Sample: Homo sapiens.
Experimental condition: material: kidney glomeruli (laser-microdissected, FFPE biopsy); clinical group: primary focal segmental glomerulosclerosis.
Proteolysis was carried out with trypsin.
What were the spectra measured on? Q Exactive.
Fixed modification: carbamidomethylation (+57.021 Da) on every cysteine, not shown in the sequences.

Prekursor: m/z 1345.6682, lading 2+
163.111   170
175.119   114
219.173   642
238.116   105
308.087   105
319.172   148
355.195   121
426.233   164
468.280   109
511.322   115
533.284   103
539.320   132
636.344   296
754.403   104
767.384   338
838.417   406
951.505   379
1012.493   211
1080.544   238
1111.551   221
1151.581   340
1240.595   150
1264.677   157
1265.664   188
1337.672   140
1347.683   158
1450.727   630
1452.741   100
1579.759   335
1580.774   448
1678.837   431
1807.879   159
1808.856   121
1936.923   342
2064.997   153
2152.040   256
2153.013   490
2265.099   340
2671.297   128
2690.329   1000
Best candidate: APGTVLSQEEVEGELAELAMGFLGSR (0.99)
Mods: none | Elemental formula: C116H188N30O41S | Mass error: -1.9 ppm | Bond coverage: 17 of 25 | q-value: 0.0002 | Protein: Protein phosphatase 1F (PPM1F, P49593) | Location: 44-69 | Species: Homo sapiens | Order not shown by the fragments: A1-V5, G13-E14, G21-L23, G24-S25
Fragment annotation: 175.119 (y1), 319.172 (y3), 636.344 (y6), 767.384 (y7), 838.417 (y8), 951.505 (y9), 1080.544 (y10), 1151.581 (y11), 1264.677 (y12), 1450.727 (y14), 1579.759 (y15), 1678.837 (y16), 1807.879 (y17), 1936.923 (y18), 2064.997 (y19), 2152.040 (y20), 2265.099 (y21), 426.233 (b5), 539.320 (b6), 754.403 (b8), 1012.493 (b10), 1111.551 (b11), 1240.595 (b12), 511.322 (a6), 2690.329 (precursor), 355.195 (int(PGTV)), 468.280 (int(PGTVL)), 1580.774 (y15 13C)